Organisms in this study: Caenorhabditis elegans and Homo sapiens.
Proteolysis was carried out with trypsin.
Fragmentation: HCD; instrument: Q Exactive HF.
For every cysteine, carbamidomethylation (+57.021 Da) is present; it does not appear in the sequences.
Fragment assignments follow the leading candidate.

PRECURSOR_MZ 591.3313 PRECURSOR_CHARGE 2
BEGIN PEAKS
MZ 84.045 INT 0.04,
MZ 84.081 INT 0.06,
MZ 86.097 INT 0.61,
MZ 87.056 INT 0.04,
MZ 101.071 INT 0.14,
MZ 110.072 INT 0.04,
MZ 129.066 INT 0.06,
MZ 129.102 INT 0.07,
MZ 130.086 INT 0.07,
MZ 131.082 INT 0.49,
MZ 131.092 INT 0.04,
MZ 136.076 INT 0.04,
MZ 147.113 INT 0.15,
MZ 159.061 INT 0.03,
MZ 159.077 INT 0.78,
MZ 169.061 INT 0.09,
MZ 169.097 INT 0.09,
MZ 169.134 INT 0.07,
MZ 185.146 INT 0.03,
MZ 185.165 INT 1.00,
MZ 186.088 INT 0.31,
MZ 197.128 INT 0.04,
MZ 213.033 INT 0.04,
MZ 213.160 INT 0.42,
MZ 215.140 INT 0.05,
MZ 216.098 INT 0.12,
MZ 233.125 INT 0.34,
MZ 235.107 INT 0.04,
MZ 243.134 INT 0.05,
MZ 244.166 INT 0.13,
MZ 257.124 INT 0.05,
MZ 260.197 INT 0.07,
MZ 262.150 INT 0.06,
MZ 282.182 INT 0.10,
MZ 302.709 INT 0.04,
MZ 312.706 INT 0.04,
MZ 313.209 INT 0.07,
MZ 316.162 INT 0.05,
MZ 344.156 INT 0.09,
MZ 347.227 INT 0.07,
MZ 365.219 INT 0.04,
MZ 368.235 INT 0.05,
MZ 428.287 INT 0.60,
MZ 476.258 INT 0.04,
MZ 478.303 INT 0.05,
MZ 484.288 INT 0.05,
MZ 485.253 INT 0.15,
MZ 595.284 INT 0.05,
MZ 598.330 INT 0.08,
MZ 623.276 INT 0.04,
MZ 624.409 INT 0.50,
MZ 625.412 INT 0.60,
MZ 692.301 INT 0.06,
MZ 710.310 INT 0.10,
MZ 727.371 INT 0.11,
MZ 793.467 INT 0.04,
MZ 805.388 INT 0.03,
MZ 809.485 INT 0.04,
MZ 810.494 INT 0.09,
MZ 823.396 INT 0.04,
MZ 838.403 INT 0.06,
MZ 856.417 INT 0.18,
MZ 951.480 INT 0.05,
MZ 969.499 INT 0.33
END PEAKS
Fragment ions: {"84.045": "immonium E-18", "84.081": "immonium K-17", "86.097": "immonium L/I", "87.056": "immonium N", "110.072": "immonium H", "129.102": "y1-18", "130.086": "y1-17", "147.113": "y1", "185.165": "a2", "213.160": "b2", "260.197": "y2", "347.227": "y3", "484.288": "y4", "485.253": "y8^2", "598.330": "y5", "727.371": "y6", "838.403": "y7-18", "856.417": "y7", "951.480": "y8-18", "969.499": "y8"}
Proposed sequence: LVLEENHSIK [99%]
Explained intensity: 38%
Backbone bonds with an ion: 8 of 9
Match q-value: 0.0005
Residues the ladder does not order: L1-V2